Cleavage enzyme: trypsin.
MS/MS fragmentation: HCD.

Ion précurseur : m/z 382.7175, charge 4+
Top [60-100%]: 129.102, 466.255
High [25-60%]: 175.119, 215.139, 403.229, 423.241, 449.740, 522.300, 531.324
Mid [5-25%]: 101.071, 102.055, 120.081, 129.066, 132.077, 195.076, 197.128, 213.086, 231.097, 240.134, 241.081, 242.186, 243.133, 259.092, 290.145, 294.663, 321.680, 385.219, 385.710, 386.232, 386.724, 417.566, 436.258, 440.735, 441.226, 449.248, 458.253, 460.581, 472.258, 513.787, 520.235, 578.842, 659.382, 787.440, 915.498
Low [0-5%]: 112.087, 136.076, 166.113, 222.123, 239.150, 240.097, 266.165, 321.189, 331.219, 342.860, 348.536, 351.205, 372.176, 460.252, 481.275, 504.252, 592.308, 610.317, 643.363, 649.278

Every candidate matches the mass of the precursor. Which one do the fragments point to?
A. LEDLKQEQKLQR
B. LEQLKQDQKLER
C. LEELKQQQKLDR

Final answer: C, LEELKQQQKLDR. Matched b and y ions stand at 4 for A, 4 for B and 17 for C.

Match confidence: confident
Explained peaks: 101.071 (imm Q); 102.055 (imm E); 112.087 (imm R-NH3); 175.119 (y1); 215.139 (a2); 231.097 (int(EE-CO)); 241.081 (int(EE-H2O)); 242.186 (int(LK)); 243.133 (b2); 259.092 (int(EE)); 266.165 (y4^2); 290.145 (y2); 321.189 (y5-H2O^2); 321.680 (y5-NH3^2); 348.536 (y8^3); 372.176 (b3); 385.219 (y3-H2O); 385.710 (y6-NH3^2); 386.232 (y9^3); 403.229 (y3); 449.248 (y7-H2O^2); 449.740 (y7-NH3^2); 458.253 (y7^2); 472.258 (y11^3); 513.787 (y8-NH3^2); 522.300 (y8^2); 531.324 (y4); 578.842 (y9^2); 643.363 (y10^2); 659.382 (y5); 787.440 (y6); 915.498 (y7)